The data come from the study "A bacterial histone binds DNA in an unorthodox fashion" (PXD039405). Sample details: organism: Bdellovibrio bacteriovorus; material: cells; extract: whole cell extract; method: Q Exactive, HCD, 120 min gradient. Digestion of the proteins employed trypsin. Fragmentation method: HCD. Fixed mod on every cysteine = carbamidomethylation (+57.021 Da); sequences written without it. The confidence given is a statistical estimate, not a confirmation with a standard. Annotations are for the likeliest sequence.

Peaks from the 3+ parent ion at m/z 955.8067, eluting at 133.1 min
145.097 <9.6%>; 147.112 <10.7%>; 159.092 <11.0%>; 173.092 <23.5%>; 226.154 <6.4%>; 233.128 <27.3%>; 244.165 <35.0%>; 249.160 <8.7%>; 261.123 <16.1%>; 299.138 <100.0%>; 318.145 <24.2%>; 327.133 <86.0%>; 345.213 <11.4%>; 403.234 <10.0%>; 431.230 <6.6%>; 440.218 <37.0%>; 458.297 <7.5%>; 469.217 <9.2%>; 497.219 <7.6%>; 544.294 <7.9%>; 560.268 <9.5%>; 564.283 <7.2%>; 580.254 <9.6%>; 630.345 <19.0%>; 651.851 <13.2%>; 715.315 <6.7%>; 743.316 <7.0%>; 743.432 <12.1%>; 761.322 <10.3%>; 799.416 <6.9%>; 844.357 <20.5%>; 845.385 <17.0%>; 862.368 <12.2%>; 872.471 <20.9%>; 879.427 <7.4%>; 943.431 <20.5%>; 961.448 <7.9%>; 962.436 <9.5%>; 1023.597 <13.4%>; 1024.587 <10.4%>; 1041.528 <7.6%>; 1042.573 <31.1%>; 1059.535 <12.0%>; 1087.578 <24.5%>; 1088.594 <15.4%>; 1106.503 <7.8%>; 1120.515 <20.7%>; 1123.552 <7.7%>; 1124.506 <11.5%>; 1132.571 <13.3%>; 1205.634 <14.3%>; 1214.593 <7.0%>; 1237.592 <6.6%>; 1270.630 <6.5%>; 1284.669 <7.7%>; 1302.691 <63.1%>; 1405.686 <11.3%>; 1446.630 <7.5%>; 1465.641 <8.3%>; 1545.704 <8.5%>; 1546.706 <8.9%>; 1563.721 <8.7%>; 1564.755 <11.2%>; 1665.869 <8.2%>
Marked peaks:
- 147.112: y1 +K
- 244.165: y2 +P
- 345.213: y3 +T
- 458.297: y4 +L
- 630.345: y6 +GD
- 743.432: y7 +L
- 872.471: y8 +E
- 1042.573: y10 +GI
- 1205.634: y11 +Y
- 1302.691: y12 +P
- 651.851: y12++
- 1665.869: y15 +YTV
- 327.133: b2 +YY
- 440.218: b3 +L
- 962.436: b7
- 1563.721: b12
- 226.154: y2-H2O
- 1123.552: y20-NH3++
- 1446.630: b11-H2O
- 1545.704: b12-H2O
- 299.138: a2
- 233.128: int(YP-CO)
- 261.123: int(YP)
- 318.145: int(PYG)
- 431.230: int(PYGI)
- 560.268: int(PYGIE)
- 761.322: int(PDFHTY)
- 1546.706: b12-H2O M+1
Suggested sequence: YYLYPDFHTYTVPYGIELGDLTPK
Estimated probability: 99%
Mods: none | Formula: C139H193N27O39 | Calculated mass: 2864.3949 Da | Bond coverage: 14 of 23